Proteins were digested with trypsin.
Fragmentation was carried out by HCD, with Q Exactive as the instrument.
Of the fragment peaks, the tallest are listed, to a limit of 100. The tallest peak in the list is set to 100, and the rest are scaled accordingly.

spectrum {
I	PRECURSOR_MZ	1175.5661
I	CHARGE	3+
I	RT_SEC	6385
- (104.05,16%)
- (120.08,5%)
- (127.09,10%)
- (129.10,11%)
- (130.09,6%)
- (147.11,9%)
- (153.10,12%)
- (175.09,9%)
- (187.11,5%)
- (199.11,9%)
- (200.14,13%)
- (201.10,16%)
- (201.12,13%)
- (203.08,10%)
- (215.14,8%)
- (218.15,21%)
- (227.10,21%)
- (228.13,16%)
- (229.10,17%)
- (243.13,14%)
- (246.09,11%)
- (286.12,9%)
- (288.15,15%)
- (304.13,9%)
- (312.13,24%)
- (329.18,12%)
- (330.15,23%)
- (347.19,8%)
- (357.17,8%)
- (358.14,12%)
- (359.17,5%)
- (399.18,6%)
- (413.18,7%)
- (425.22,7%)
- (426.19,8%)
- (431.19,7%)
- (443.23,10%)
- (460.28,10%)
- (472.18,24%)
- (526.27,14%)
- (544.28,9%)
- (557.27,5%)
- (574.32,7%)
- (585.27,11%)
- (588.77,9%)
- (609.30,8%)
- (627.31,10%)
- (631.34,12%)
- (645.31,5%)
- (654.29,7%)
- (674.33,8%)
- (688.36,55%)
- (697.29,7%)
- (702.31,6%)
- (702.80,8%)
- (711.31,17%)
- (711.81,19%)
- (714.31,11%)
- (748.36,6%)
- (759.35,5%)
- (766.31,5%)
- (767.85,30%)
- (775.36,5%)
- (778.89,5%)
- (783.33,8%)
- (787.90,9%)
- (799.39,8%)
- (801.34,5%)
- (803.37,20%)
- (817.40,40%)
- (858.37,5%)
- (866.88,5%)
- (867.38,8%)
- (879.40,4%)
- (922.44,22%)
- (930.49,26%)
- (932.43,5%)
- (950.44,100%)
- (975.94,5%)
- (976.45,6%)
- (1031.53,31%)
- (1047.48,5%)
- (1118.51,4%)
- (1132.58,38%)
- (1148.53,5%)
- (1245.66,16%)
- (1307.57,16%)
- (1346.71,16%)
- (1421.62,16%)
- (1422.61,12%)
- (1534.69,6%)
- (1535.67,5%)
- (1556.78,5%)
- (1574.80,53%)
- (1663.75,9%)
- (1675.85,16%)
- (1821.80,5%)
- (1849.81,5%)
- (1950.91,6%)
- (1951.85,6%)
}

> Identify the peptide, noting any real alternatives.
AMTVDREFPEMNLESVTPMTLTTLEGGNLEAK (0.99)

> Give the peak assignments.
950.44 [b8], 688.36 [y7], 1574.80 [y15], 817.40 [y8], 1132.58 [y11], 1031.53 [y10], 767.85 [b13^2], 930.49 [y9], 472.18 [PEMN internal], 330.15 [TPM internal], 922.44 [a8], 227.10 [PE internal], 218.15 [y2], 803.37 [b7], 711.81 [b12^2 iso1], 229.10 [PM internal], 711.31 [b12^2], 1346.71 [y13], 1245.66 [y12], 228.13 [NL internal], 1307.57 [b11], 104.05 [imm(M)], 201.10 [PM-CO internal], 1675.85 [y16], 1421.62 [b12], 288.15 [SVT internal], 243.13 [LE internal], 200.14 [y2-H2O], 201.12 [y2-NH3], 358.14 [PEM internal], 631.34 [y6], 329.18 [y3-H2O], 129.10 [y1-H2O], 714.31 [PEMNLE internal], 585.27 [PEMNL internal], 246.09 [MN internal], 443.23 [PMTL internal], 460.28 [y4], 203.08 [b2], 199.11 [TP internal], 286.12 [b3-H2O], 147.11 [y1], 787.90 [y15^2], 175.09 [a2], 588.77 [b10^2], 304.13 [b3], 544.28 [PMTLT internal], 1663.75 [b14], 357.17 [NLE internal], 799.39 [y8-H2O], 702.80 [b12-NH3^2], 215.14 [TL internal], 347.19 [y3], 674.33 [b6], 867.38 [b15-NH3^2], 431.19 [TPMT internal], 654.29 [b11^2], 574.32 [y5], 976.45 [b17^2 iso1], 1534.69 [b13], 130.09 [y1-NH3], 702.31 [b12-H2O^2], 1047.48 [b9], 1556.78 [y15-H2O], 866.88 [b15-H2O^2], 932.43 [b8-H2O], 778.89 [y15-H2O^2], 975.94 [b17^2], 359.17 [MNL internal], 187.11 [SV internal], 759.35 [b13-NH3^2], 120.08 [imm(F)]

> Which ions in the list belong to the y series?
y1, y2, y3, y4, y5, y6, y7, y8, y9, y10, y11, y12, y13, y15 and y16.

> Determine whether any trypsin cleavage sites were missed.
1; cleavage was missed after R6.

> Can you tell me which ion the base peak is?
The ion b8 gives the peak at m/z 950.44; it corresponds to the first 8 residues (AMTVDREF), charge 1+.